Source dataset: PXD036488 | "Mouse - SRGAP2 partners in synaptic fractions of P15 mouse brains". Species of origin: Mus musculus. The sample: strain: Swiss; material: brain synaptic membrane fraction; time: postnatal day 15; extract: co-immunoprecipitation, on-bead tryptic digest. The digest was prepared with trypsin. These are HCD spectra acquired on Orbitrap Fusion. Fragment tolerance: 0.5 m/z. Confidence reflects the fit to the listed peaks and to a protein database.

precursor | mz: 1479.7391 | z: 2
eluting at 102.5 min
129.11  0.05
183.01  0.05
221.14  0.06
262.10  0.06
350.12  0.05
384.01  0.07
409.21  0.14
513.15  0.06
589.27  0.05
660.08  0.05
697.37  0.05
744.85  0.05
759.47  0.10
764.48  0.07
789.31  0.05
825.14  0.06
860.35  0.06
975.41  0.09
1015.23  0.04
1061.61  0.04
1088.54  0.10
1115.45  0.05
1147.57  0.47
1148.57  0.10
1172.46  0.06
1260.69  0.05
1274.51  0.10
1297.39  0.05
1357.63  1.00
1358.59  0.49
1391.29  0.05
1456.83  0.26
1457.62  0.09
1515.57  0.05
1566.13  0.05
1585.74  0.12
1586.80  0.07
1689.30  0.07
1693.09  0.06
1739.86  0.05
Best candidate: VSTAAAEETDIDAVEVPLPGNDILEFSR (0.90)
Molecular formula: C128H204N32O48
Matched intensity: 72%
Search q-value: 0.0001
Source protein: Carboxyl-terminal PDZ ligand of neuronal nitric oxide synthase protein (Nos1ap, Q9D3A8)
Residues: 203-230
Organism: Mus musculus
Observed mass: 2957.464 Da
What each peak is: y2 = 262.10, y3 = 409.21, y6 = 764.48, y10 = 1147.57, y11 = 1260.69, y12 = 1357.63, y13 = 1456.83, y14 = 1585.74, b8 = 759.47, b9 = 860.35, b10 = 975.41, b11 = 1088.54, b13 = 1274.51, y10 isotope = 1148.57, y12 isotope = 1358.59, y14 isotope = 1586.80